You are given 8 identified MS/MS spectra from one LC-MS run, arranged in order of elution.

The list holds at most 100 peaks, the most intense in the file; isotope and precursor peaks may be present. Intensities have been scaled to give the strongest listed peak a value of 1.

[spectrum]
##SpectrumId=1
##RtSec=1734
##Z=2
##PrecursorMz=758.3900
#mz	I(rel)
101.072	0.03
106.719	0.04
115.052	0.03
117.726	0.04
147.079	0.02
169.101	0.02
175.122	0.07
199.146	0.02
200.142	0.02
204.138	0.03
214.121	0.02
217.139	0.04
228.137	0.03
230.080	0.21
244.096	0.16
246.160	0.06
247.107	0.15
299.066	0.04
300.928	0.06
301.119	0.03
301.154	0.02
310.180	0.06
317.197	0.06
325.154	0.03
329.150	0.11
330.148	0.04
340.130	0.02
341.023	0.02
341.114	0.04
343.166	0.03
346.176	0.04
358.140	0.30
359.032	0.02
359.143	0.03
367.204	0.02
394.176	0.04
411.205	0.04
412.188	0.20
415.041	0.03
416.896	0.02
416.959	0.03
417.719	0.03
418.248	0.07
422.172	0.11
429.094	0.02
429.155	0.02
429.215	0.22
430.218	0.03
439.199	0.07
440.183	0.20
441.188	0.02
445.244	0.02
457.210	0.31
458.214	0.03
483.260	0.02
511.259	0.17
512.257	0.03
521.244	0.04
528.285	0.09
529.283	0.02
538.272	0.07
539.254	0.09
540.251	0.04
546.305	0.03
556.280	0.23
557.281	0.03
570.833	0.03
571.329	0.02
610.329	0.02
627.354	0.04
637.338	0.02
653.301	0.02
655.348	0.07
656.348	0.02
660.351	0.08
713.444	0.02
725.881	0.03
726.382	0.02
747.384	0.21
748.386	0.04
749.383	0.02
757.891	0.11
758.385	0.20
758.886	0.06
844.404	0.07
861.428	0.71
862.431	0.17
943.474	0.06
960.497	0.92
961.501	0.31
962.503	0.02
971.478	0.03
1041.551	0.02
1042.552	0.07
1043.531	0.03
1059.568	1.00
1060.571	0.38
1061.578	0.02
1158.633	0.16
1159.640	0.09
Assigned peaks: y1 = 175.122, y2 = 246.160, y3 = 317.197, y4 = 418.248, y5 = 546.305, y6 = 660.351, y7 = 747.384, y8 = 861.428, y9 = 960.497, y10 = 1059.568, y11 = 1158.633, b2 = 115.052, b3 = 230.080, b4 = 358.140, b5 = 457.210, b6 = 556.280, b7 = 655.348, y8-NH3 = 844.404, y9-NH3 = 943.474, y10-H2O = 1041.551, b4-H2O = 340.130, b4-NH3 = 341.114, b5-H2O = 439.199, b5-NH3 = 440.183, b6-H2O = 538.272, b6-NH3 = 539.254, b7-H2O = 637.338, a5 = 429.215, a6 = 528.285, a7 = 627.354, precursor^2 = 758.385, VV internal = 199.146, QV-CO internal = 200.142, VN internal = 214.121, QV internal = 228.137, DQ internal = 244.096, GDQ internal = 301.119, VNS internal = 301.154, DQV internal = 343.166, imm(Q) = 101.072, b4+i = 359.143, a5+i = 430.218, b5-NH3+i = 441.188, b5+i = 458.214, b6+i = 557.281, b7+i = 656.348, y7+i = 748.386, y7+2i = 749.383, precursor^2+i = 758.886, y8+i = 862.431, y9+i = 961.501, y9+2i = 962.503, y10+i = 1060.571, y10+2i = 1061.578, y11+i = 1159.640
Proposed peptide: GGDQVVVNSNQTAAR
Conf.: 0.99
Formula: C60H102N22O24
Calculated mass: 1514.7437 Da
Precursor error: +14.3 ppm
Share of listed intensity explained: 78%

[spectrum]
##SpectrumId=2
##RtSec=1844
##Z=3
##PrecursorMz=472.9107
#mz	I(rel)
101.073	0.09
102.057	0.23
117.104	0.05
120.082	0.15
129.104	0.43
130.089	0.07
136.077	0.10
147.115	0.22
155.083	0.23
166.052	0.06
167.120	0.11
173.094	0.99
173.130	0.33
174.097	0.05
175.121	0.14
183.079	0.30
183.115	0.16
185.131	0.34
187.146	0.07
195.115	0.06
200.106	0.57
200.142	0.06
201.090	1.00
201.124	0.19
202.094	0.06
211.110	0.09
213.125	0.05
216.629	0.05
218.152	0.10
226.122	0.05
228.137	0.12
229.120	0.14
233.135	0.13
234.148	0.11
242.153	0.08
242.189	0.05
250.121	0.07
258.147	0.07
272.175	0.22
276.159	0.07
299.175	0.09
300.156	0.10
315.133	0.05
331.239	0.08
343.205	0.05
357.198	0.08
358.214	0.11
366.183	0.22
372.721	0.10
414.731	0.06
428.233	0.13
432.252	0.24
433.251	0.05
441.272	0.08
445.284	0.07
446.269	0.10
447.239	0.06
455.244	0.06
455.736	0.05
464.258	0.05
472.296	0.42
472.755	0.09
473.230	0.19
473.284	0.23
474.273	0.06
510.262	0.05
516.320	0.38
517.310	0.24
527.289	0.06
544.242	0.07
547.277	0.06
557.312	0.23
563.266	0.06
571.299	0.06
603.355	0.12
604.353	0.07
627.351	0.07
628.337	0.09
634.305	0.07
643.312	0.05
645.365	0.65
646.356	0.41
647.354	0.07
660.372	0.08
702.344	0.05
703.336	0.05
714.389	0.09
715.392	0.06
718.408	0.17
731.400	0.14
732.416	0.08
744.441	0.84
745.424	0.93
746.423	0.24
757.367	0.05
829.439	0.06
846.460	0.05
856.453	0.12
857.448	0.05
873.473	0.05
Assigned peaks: y1 = 147.115, y2 = 234.148, y4 = 432.252, y4^2 = 216.629, y5 = 547.277, y8 = 873.473, b5 = 544.242, b6 = 643.312, y1-H2O = 129.104, y1-NH3 = 130.089, y8-NH3 = 856.453, y8-H2O^2 = 428.233, b2-H2O = 226.122, imm(E) = 102.057, y4+i = 433.251
Proposed peptide: DKEGNVNLDPTSK
Conf.: 0.90
Formula: C58H97N17O24
Calculated mass: 1415.6892 Da
Precursor error: +14.8 ppm
Share of listed intensity explained: 12%
Looks chimeric with: AEVEANLAK/2 at m/z 472.76, with b2 = 201.090, y2 = 218.152, b3 = 300.156, y3 = 331.239, y4 = 445.284, y5 = 516.320, y6 = 645.365

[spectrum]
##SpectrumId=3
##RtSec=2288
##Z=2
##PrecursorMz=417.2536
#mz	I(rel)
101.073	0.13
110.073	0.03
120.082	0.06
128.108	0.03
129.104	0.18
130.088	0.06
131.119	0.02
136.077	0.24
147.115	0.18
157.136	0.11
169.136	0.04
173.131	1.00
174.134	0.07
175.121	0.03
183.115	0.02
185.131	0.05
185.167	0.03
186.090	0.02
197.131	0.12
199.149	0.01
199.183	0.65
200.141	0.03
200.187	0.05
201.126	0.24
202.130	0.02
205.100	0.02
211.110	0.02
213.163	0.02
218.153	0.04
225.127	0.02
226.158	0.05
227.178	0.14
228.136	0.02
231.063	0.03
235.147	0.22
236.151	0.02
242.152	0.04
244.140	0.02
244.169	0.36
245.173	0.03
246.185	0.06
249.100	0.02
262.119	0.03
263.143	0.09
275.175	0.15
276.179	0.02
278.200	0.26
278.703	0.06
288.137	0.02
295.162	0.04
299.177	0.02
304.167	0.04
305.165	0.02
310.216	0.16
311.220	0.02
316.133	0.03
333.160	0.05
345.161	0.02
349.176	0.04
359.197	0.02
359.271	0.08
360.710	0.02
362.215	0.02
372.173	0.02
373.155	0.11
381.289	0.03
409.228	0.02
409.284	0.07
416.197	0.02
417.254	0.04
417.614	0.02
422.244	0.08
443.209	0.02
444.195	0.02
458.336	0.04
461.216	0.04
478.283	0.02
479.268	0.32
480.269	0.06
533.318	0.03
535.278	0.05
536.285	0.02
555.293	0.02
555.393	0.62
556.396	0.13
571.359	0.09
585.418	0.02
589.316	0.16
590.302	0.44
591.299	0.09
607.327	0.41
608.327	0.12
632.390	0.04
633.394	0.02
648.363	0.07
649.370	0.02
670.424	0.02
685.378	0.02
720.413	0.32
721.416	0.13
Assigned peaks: y1 = 147.115, y2 = 218.153, y3 = 275.175, y4 = 422.244, y5 = 479.268, y6 = 607.327, y6^2 = 304.167, y7 = 720.413, y7^2 = 360.710, b2 = 227.178, y1-H2O = 129.104, y1-NH3 = 130.088, y2-H2O = 200.141, y2-NH3 = 201.126, y6-NH3 = 590.302, a2 = 199.183, precursor^2 = 417.254, LQG internal = 299.177, QGF internal = 333.160, imm(Q) = 101.073, imm(F) = 120.082, a2+i = 200.187, y2-NH3+i = 202.130, y3+i = 276.179, y5+i = 480.269, y6+i = 608.327, y7+i = 721.416
Proposed peptide: ILQGFGAK
Conf.: 0.99
Formula: C39H64N10O10
Calculated mass: 832.4807 Da
Precursor error: +14.3 ppm
Share of listed intensity explained: 42%

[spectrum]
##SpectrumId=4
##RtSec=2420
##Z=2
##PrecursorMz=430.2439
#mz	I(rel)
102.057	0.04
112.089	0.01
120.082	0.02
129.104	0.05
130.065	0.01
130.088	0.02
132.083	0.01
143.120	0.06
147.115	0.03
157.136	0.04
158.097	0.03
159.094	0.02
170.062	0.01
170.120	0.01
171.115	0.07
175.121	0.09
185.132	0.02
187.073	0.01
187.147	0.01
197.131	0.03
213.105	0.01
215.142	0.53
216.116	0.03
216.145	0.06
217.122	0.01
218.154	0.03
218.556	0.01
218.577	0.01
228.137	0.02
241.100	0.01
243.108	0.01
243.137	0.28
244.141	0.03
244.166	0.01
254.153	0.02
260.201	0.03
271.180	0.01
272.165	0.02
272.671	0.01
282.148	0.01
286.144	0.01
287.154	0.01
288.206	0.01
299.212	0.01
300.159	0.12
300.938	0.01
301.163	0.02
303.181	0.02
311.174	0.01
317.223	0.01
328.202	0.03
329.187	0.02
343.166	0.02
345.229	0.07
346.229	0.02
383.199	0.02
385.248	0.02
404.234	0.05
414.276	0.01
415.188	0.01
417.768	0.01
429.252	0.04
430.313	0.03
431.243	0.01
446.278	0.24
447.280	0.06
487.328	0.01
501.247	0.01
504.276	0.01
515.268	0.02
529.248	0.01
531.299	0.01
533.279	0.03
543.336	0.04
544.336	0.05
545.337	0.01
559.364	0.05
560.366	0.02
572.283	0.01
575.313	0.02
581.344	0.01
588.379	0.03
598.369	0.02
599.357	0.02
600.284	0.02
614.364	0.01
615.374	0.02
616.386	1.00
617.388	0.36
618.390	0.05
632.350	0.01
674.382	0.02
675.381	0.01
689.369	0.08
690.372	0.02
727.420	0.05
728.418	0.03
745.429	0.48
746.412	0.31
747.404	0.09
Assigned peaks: y1 = 147.115, y2 = 218.154, y3 = 404.234, y4 = 533.279, y5 = 632.350, y6 = 689.369, b2 = 171.115, b3 = 228.137, y1-H2O = 129.104, y1-NH3 = 130.088, y4-H2O = 515.268, a2 = 143.120, imm(E) = 102.057, imm(W) = 159.094, y6+i = 690.372
Proposed peptide: LGGVEWAK
Conf.: 0.90
Formula: C40H62N10O11
Calculated mass: 858.4600 Da
Precursor error: +15.4 ppm
Share of listed intensity explained: 10%

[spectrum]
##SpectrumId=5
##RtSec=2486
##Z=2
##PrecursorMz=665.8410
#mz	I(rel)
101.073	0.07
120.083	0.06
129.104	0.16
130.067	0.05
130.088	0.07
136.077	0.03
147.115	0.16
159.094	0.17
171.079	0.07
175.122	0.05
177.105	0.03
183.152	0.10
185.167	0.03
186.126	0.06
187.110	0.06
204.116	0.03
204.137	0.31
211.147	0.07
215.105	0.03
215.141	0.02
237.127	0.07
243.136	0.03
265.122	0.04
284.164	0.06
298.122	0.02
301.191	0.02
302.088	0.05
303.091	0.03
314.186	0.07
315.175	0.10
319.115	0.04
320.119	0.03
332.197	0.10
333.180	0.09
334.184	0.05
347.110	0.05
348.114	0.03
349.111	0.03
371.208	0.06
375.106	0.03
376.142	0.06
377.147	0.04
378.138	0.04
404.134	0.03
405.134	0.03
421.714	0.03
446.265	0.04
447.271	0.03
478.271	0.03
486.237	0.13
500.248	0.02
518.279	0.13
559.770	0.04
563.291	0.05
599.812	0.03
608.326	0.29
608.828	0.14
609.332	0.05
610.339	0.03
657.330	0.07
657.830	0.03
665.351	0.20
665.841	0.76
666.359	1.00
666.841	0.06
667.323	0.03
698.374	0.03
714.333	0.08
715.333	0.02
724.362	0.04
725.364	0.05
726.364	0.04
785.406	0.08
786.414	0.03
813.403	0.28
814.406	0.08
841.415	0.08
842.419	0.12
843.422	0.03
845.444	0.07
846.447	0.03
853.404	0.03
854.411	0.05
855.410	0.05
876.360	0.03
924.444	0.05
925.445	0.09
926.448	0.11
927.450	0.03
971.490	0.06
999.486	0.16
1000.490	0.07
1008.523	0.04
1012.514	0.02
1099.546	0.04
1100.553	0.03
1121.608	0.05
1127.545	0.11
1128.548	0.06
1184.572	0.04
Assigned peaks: y1 = 147.115, y2 = 204.137, y3 = 332.197, y4 = 518.279, y7 = 845.444, y10^2 = 608.326, b2 = 215.105, b3 = 371.208, b4 = 486.237, b6 = 714.333, b7 = 813.403, b8 = 999.486, b8^2 = 500.248, b9 = 1127.545, b10 = 1184.572, y1-H2O = 129.104, y1-NH3 = 130.088, y2-H2O = 186.126, y3-H2O = 314.186, y9-NH3 = 1099.546, y10-NH3^2 = 599.812, a2 = 187.110, a7 = 785.406, a8 = 971.490, precursor-NH3^2 = 657.330, precursor^2 = 665.841, imm(Q) = 101.073, imm(W) = 159.094, y10^2+i = 608.828, y10^2+2i = 609.332, precursor-NH3^2+i = 657.830, b6+i = 715.333, a7+i = 786.414, b7+i = 814.406, y7+i = 846.447, b8+i = 1000.490, y9-NH3+i = 1100.553, b9+i = 1128.548
Proposed peptide: DVRDPMVWQGK
Conf.: 0.99
Formula: C58H91N17O17S
Calculated mass: 1329.6500 Da
Precursor error: +13.1 ppm
Share of listed intensity explained: 51%

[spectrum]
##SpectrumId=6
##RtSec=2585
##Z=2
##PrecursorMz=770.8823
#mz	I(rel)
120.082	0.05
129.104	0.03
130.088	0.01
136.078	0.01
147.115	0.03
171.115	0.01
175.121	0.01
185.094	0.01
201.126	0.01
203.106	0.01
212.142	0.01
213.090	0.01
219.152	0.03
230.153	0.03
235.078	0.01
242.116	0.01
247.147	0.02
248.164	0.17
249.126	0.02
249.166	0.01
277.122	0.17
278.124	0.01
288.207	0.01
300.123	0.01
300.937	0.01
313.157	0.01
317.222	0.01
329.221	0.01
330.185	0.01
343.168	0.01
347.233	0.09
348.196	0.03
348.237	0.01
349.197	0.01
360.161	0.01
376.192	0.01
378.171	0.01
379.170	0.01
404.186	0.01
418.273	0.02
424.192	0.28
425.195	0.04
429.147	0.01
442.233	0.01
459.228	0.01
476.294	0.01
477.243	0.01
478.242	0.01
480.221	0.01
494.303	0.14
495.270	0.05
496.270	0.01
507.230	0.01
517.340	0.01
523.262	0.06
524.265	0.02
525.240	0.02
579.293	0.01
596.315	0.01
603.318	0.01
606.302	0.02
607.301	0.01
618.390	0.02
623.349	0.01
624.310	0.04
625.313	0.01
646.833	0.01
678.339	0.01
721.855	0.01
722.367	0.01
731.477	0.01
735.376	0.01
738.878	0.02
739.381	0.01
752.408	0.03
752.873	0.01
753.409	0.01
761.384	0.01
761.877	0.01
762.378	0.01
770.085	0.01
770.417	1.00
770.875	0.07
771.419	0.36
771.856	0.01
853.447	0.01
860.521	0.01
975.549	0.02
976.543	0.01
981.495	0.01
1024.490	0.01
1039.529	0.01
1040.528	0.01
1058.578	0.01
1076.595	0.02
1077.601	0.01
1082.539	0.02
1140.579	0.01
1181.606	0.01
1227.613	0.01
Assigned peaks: y1 = 147.115, y3 = 317.222, y4 = 418.273, y5 = 517.340, y6 = 618.390, y7 = 731.477, y8 = 860.521, y9 = 975.549, y10 = 1076.595, y1-H2O = 129.104, y1-NH3 = 130.088, y10-H2O = 1058.578, y11-H2O^2 = 603.318, y12-H2O^2 = 646.833, b2-H2O = 213.090, b3-H2O = 300.123, a2 = 203.106, precursor-H2O^2 = 761.877, precursor-H2O^2+i = 762.378, y10+i = 1077.601
Proposed peptide: ETSM(+15.99)TDEITVTGLK
Conf.: 0.90
Formula: C63H109N15O27S
Calculated mass: 1539.7338 Da
Precursor error: +10.5 ppm
Share of listed intensity explained: 7%

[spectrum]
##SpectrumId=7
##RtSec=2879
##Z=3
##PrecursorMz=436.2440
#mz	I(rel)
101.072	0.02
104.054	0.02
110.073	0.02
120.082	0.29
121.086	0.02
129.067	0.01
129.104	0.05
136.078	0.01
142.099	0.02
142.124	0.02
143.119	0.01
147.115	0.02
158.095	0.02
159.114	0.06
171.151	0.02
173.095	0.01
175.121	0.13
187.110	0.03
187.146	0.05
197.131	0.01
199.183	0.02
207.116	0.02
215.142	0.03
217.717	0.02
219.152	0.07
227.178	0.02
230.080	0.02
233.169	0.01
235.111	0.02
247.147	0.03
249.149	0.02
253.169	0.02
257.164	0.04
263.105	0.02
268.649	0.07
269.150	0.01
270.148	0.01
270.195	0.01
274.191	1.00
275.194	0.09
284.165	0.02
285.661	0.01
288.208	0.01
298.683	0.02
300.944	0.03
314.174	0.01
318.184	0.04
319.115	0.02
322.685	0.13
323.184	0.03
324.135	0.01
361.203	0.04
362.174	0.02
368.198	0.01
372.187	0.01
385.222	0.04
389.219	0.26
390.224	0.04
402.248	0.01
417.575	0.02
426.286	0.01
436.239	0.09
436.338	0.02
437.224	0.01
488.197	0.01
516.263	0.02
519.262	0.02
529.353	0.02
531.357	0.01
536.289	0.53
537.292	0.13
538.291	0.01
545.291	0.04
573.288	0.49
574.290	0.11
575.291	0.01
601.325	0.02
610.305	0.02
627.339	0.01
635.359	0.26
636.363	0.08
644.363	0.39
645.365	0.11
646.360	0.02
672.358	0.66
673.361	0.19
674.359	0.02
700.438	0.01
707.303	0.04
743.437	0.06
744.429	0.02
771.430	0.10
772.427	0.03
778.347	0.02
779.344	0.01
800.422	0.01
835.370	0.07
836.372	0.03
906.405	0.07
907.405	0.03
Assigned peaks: y1 = 175.121, y2 = 274.191, y3 = 389.219, y4 = 536.289, y4^2 = 268.649, y5 = 635.359, y5^2 = 318.184, y9^2 = 519.262, b2 = 270.195, b3 = 385.222, b4 = 516.263, b5 = 573.288, b6 = 672.358, b7 = 771.430, y1-NH3 = 158.095, y2-NH3 = 257.164, y3-NH3 = 372.187, b2-NH3 = 253.169, b3-NH3 = 368.198, a5 = 545.291, a6 = 644.363, a7 = 743.437, precursor^3 = 436.239, VF-CO internal = 219.152, FD-CO internal = 235.111, VF internal = 247.147, FD internal = 263.105, VFD internal = 362.174, imm(M) = 104.054, imm(F) = 120.082, imm(F)+i = 121.086, y4^2+i = 269.150, y2+i = 275.194, y3+i = 390.224, y4+i = 537.292, y4+2i = 538.291, b5+i = 574.290, b5+2i = 575.291, y5+i = 636.363, a6+i = 645.365, b6+i = 673.361, b6+2i = 674.359, b7+i = 772.427
Proposed peptide: LRDMGVVFDVR
Conf.: 0.99
Formula: C57H95N17O16S
Calculated mass: 1305.6863 Da
Precursor error: +18.2 ppm
Share of listed intensity explained: 81%

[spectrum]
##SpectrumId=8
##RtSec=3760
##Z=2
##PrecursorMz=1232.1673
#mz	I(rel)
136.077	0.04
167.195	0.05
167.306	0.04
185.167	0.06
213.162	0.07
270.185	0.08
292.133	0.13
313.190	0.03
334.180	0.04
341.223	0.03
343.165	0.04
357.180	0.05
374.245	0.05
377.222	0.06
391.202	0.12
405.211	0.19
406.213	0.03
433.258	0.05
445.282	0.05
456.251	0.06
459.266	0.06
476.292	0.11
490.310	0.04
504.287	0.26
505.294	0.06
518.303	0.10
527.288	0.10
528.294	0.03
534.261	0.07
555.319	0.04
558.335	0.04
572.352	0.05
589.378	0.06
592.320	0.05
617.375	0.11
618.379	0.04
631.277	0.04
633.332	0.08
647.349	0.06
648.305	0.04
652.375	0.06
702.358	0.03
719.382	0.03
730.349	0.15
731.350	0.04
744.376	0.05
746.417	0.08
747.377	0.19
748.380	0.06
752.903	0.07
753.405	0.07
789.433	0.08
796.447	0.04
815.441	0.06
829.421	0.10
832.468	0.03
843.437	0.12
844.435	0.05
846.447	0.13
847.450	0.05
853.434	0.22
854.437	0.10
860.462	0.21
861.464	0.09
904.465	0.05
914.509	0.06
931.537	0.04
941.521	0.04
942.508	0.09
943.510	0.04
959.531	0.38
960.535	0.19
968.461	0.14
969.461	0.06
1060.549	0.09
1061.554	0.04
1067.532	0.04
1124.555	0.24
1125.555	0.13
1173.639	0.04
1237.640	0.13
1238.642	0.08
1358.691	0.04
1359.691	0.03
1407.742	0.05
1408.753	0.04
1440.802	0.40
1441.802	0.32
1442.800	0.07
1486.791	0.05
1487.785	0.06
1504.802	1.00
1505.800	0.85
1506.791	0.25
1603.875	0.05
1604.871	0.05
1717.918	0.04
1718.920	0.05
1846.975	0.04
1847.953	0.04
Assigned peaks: y3 = 374.245, y4 = 445.282, y5 = 592.320, y8 = 853.434, y9 = 968.461, y10 = 1067.532, y11 = 1124.555, y12 = 1237.640, y14 = 1407.742, y15 = 1504.802, y15^2 = 752.903, y16 = 1603.875, y17 = 1717.918, y18 = 1846.975, b2 = 213.162, b3 = 270.185, b5 = 504.287, b6 = 617.375, b7 = 746.417, b8 = 860.462, b9 = 959.531, y8-CH4SO = 789.433, y9-CH4SO = 904.465, y11-CH4SO = 1060.549, y12-CH4SO = 1173.639, y15-CH4SO = 1440.802, y15-H2O = 1486.791, y15-NH3 = 1487.785, b8-NH3 = 843.437, b9-H2O = 941.521, b9-NH3 = 942.508, a2 = 185.167, a5 = 476.292, a6 = 589.378, a8 = 832.468, a9 = 931.537, GYA internal = 292.133, IGY internal = 334.180, GLLG internal = 341.223, ENV internal = 343.165, IEN internal = 357.180, IENV internal = 456.251, imm(Y) = 136.077, b5+i = 505.294, b6+i = 618.379, y15^2+i = 753.405, b8-NH3+i = 844.435, y8+i = 854.437, b8+i = 861.464, b9-NH3+i = 943.510, b9+i = 960.535, y9+i = 969.461, y11-CH4SO+i = 1061.554, y11+i = 1125.555, y12+i = 1238.642, y14+i = 1408.753, y15-CH4SO+i = 1441.802, y15-CH4SO+2i = 1442.800, y15+i = 1505.800, y15+2i = 1506.791, y16+i = 1604.871, y17+i = 1718.920
Proposed peptide: VIGYAIENVPGLLGVDGGFM(+15.99)ANIK
Conf.: 0.99
Formula: C112H179N27O33S
Calculated mass: 2462.2879 Da
Precursor error: +13.0 ppm
Share of listed intensity explained: 75%

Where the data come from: Experimental condition: material: bacterial cells; medium: meat simulation medium; time: exponential growth phase. The enzyme used for digestion was trypsin. Instrument used: Q Exactive HF-X. Fragmentation used: HCD.